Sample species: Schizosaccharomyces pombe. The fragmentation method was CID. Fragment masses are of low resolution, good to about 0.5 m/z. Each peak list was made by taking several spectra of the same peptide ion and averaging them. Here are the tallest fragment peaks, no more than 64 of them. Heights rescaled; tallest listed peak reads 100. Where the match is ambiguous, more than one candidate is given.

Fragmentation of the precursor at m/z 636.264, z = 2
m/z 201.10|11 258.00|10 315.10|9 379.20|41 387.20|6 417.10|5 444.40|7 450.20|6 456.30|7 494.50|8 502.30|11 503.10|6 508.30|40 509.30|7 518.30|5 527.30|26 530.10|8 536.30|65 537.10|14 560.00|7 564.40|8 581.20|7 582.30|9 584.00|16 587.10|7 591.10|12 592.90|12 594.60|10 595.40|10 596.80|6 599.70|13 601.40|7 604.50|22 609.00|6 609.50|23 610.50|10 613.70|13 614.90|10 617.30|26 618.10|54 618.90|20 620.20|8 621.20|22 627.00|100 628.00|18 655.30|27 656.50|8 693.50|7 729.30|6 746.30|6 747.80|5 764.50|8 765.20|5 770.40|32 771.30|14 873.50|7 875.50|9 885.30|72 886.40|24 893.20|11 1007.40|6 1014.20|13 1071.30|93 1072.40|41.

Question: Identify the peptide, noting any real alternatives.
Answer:
* SLGEDDFEGM[Oxidation]R: almost certain

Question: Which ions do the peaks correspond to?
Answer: b2 = 201.10, b3 = 258.00, y3 = 379.20, b4 = 387.20, b5 = 502.30, y4 = 508.30, y4+i = 509.30, y9^2 = 536.30, y10^2 = 592.90, b6 = 617.30, prec-18^2 = 627.00, y5 = 655.30, b7-18 = 746.30, b7 = 764.50, y6 = 770.40, y6+i = 771.30, b8-18 = 875.50, y7 = 885.30, y7+i = 886.40, b8 = 893.20, y8 = 1014.20, y9 = 1071.30, y9+i = 1072.40

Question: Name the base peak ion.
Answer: The peak at m/z 627.00 belongs to prec-18^2, i.e. the whole peptide after loss of water.

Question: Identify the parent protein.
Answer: Nuclear import protein mog1 (mog1, O75002), residues 83 to 93.

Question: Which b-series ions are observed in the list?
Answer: b2, b3, b4, b5, b6, b7 and b8.